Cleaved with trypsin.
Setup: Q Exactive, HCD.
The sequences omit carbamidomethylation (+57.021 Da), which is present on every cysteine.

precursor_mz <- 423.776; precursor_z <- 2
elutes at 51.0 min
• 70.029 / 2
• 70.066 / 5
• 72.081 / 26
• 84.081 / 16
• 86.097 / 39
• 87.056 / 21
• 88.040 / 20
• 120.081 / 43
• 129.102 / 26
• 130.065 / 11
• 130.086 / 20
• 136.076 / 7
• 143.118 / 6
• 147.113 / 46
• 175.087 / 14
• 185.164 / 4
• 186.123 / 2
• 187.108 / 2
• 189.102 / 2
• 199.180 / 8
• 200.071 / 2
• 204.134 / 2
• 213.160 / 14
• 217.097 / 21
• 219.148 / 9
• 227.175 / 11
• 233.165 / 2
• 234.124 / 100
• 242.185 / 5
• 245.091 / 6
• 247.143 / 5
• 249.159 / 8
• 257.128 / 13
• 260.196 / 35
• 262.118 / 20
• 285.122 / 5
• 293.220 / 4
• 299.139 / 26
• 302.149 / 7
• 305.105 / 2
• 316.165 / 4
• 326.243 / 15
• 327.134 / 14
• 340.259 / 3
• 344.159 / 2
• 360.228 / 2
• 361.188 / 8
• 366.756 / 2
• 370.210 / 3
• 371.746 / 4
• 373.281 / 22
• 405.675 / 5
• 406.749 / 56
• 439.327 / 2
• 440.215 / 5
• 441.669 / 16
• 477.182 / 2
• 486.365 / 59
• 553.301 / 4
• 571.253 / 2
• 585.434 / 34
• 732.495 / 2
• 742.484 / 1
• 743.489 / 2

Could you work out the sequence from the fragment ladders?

Neutral precursor mass: 845.537 Da, from m/z 423.776 at charge 2+.

The y-ion series, read from the C-terminus, with a start of 19.018 (water plus a proton):
y1 147.113: +128.095 = K
y2 260.196: +113.083 = L/I
y3 373.281: +113.085 = L/I
y4 486.365: +113.084 = L/I
y5 585.434: +99.069 = V
y6 732.495: +147.061 = F
Last y -> MH+ (whole peptide): 114.05 = N

b series, read from the N-terminus, beginning at a proton (1.007):
b2 262.118: +261.111 = tentatively F + N, order unknown
b3 361.188: +99.070 = V

NFVLLLK, calculated mass 845.537 Da, is the peptide that was matched. The steps do not tell L from I, so the letters chosen there are not shown by the ladders.

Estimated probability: 0.99
Peak identities:
234.124,a2
486.365,y4
147.113,y1
120.081,imm F
86.097,imm L/I
260.196,y2
585.434,y5
72.081,imm V
129.102,y1-H2O
373.281,y3
87.056,a1
130.086,y1-NH3
262.118,b2
84.081,imm K-NH3
326.243,int. VLL
213.160,int. VL
227.175,int. LL
219.148,int. FV-CO
361.188,b3
199.180,int. LL-CO
245.091,b2-NH3
242.185,y2-H2O
247.143,int. FV
293.220,y5(2+)
185.164,int. VL-CO
340.259,int. LLL
732.495,y6
439.327,int. VLLL
360.228,int. FVL
366.756,y6(2+)
344.159,b3-NH3